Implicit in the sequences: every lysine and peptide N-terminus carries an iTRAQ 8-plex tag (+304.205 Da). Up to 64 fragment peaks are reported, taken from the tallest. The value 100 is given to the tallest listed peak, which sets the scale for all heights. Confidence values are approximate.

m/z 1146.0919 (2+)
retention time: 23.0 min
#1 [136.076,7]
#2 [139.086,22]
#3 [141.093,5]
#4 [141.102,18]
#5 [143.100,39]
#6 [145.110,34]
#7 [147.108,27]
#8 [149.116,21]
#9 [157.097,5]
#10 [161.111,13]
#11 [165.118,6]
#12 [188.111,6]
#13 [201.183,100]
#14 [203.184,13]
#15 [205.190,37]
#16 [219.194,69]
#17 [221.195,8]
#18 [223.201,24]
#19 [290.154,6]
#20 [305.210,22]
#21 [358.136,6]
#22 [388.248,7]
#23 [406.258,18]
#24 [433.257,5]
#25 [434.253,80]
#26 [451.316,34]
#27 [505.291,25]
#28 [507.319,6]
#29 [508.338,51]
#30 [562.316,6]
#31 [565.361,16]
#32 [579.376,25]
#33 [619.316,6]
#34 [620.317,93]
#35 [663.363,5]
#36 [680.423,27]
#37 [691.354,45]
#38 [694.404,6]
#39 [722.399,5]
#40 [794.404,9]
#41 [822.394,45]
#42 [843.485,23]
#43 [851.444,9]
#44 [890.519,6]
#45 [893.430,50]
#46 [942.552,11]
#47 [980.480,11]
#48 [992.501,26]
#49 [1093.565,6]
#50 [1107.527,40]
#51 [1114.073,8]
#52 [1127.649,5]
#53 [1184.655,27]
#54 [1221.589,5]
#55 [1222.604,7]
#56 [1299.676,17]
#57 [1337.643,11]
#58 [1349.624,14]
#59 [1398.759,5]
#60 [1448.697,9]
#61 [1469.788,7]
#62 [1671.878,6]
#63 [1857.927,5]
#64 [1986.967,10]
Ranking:
* EADAMAVDGGQVYTAGK | 99%
Cleavages seen: 14 of 16; From protein: Serotransferrin (A0A3Q1FJK2); Position in protein: 388-404; Taxon: Acanthochromis polyacanthus; Order not shown by the fragments: G9-Q11
Ions assigned: {"136.076": "imm(Y)", "305.210": "whole tag", "358.136": "internal DGGQ", "406.258": "a1", "434.253": "b1", "451.316": "y1", "505.291": "b2", "508.338": "y2", "579.376": "y3", "620.317": "b3", "663.363": "a4", "680.423": "y4", "691.354": "b4", "794.404": "a5", "822.394": "b5", "843.485": "y5", "893.430": "b6", "942.552": "y6", "992.501": "b7", "1107.527": "b8", "1184.655": "y9", "1299.676": "y10", "1349.624": "b11", "1398.759": "y11", "1448.697": "b12", "1469.788": "y12", "1671.878": "y14", "1857.927": "y16"}

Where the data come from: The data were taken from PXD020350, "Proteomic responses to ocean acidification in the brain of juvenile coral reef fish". organism=Acanthochromis polyacanthus. Digestion of the proteins employed trypsin. Acquired on Q Exactive HF.